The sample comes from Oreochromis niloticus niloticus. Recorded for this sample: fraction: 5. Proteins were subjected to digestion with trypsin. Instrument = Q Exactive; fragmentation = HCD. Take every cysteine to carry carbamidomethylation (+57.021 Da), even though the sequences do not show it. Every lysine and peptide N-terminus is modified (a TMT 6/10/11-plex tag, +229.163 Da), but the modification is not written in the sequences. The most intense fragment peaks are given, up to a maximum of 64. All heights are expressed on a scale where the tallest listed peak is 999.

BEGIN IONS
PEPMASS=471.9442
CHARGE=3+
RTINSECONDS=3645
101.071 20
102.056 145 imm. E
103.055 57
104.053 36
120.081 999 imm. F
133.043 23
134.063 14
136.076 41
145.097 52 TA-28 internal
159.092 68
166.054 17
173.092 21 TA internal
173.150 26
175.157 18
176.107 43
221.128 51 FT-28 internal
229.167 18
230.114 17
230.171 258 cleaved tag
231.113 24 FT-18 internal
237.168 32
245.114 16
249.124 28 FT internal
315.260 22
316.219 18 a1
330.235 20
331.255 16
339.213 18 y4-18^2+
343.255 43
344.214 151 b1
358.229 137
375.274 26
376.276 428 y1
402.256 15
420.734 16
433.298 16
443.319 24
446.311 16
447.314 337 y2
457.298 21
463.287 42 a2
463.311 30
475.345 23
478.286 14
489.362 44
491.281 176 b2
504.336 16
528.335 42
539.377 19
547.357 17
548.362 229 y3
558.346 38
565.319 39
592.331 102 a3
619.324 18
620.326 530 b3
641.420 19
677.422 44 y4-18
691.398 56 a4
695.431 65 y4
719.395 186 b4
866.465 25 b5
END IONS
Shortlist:
1) NFEVFTAK (almost certain, 99%)
Mods: only the fixed ones
Calculated monoisotopic mass: 1412.8069 Da
Order not shown by the fragments: none